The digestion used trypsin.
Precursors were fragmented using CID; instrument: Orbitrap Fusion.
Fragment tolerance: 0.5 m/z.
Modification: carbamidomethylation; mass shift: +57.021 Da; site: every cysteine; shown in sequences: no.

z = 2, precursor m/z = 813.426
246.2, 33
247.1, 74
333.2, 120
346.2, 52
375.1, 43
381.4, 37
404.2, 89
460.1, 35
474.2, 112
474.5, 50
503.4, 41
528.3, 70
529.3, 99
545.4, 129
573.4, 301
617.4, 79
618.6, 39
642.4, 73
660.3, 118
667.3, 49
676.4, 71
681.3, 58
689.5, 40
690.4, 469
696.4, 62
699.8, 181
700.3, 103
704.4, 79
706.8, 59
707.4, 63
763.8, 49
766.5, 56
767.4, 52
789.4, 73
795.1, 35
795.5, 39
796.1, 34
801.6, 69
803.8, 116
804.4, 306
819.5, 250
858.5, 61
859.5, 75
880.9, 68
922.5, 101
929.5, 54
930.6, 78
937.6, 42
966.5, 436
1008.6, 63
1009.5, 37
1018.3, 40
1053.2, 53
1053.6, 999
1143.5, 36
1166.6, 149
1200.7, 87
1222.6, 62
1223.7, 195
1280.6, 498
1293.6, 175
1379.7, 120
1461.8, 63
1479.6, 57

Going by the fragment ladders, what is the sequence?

A neutral mass of 1624.837 Da follows from the precursor at m/z 813.426 with charge 2+.

y ions, from the C-terminus, starting at water plus a proton (19.018):
y2 246.2: +227.2 = maybe A + R, or K/Q + V, or L/I + N; order not shown
y3 333.2: +87.0 = S
y4 404.2: +71.0 = A
y5 503.4: +99.2 = V
y6 617.4: +114.0 = N
y7 704.4: +87.0 = S
y8 819.5: +115.1 = D
y9 966.5: +147.0 = F
y10 1053.6: +87.1 = S
y11 1166.6: +113.0 = L/I
y12 1223.7: +57.1 = G
y13 1280.6: +56.9 = G
y14 1379.7: +99.1 = V
From the last y ion up to MH+: 246.1 = maybe D + M, or F + V, or M(+15.99) + V; order not shown

b fragments, read from the N-terminus, starting with one proton (1.007):
b2 247.1: +246.1 = maybe D + M, or F + V, or M(+15.99) + V; order not shown
b3 346.2: +99.1 = V
b 460.1: +113.9 = a mass that would fit N, or G + G
b 573.4: +113.3 = L/I
b 660.3: +86.9 = S
b 922.5: +262.2 = maybe D + F, or D + M(+15.99), or M + M, or V + Y; order not shown
b 1009.5: +87.0 = S
b 1222.6: +213.1 = maybe G + R, or N + V; order not shown
b 1293.6: +71.0 = A
b 1479.6: +186.0 = maybe W, or A + D, or E + G, or S + V; order not shown
From the final b ion to the whole peptide (MH+ minus water): 128.2 = K/Q

From b 1479.6, y 246.2 and the neutral mass: 98.9 = V

That gives (246.1 Da)VGGLSFDSNVASV(K/Q); these steps do not settle the rest. Any L could be I.

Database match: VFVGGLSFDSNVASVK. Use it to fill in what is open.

Gap 246.1 -> VF (246.137)
Peptide mass: 1624.846 Da (calculated).

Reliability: confident, 99%
Assigned peaks:
| m/z | ion |
|---|---|
| 246.2 | y2 +VK |
| 333.2 | y3 +S |
| 404.2 | y4 +A |
| 503.4 | y5 +V |
| 617.4 | y6 +N |
| 704.4 | y7 +S |
| 819.5 | y8 +D |
| 966.5 | y9 +F |
| 1053.6 | y10 +S |
| 1166.6 | y11 +L |
| 1223.7 | y12 +G |
| 1280.6 | y13 +G |
| 1379.7 | y14 +V |
| 690.4 | y14(2+) |
| 763.8 | y15(2+) +F |
| 247.1 | b2 +VF |
| 346.2 | b3 +V |
| 460.1 | b5 +GG |
| 573.4 | b6 +L |
| 660.3 | b7 +S |
| 922.5 | b9 +FD |
| 1009.5 | b10 +S |
| 1222.6 | b12 +NV |
| 1293.6 | b13 +A |
| 1479.6 | b15 +SV |
| 642.4 | b7-18 |
| 789.4 | b8-18 |
| 1461.8 | b15-18 |
| 375.1 | a4 |
| 545.4 | a6 |
| 804.4 | precursor-18(2+) |
| 618.6 | y6+i |